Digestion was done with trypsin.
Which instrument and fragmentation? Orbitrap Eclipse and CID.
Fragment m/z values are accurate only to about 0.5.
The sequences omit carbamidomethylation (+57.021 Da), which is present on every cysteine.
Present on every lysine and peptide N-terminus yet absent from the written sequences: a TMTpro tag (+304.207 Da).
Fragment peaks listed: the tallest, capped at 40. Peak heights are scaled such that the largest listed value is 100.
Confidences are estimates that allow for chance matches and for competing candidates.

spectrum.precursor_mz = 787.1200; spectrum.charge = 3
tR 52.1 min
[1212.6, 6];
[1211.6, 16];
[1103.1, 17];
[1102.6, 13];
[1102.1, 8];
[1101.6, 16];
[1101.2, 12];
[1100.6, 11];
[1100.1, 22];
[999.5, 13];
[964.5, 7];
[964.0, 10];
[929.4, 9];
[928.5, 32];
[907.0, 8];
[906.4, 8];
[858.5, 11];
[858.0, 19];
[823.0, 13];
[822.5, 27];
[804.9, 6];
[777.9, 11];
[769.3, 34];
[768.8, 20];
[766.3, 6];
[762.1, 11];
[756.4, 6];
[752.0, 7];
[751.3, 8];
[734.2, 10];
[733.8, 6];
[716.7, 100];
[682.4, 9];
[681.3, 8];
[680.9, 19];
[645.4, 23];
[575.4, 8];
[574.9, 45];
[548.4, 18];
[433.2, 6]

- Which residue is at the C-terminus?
  K = lysine.

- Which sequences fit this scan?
  GAPDAPDAPDKPAPK (prob. 99%)

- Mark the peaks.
  716.7 y8++, 574.9 y5++, 928.5 b7, 822.5 y10++ or b11++, 645.4 b4, 858.0 y11++, 680.9 y7++, 548.4 y2, 1211.6 b10, 999.5 b8 or y14++, 964.0 y13++, 929.4 b7 isotope, 906.4 b13++ or y12-H2O++, 1212.6 b10 isotope

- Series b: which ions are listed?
  b4, b7 and b10.

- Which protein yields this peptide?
  SGNH/GDSL hydrolase family protein (KY5_4180c, A0A291QCA3), residues 61 to 75.

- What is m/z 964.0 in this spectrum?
  m/z 964.0 = y13++; the last 13 residues (PDAPDAPDKPAPK), charge 2+.

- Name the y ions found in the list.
  y2, y5, y7, y8, y11 and y13.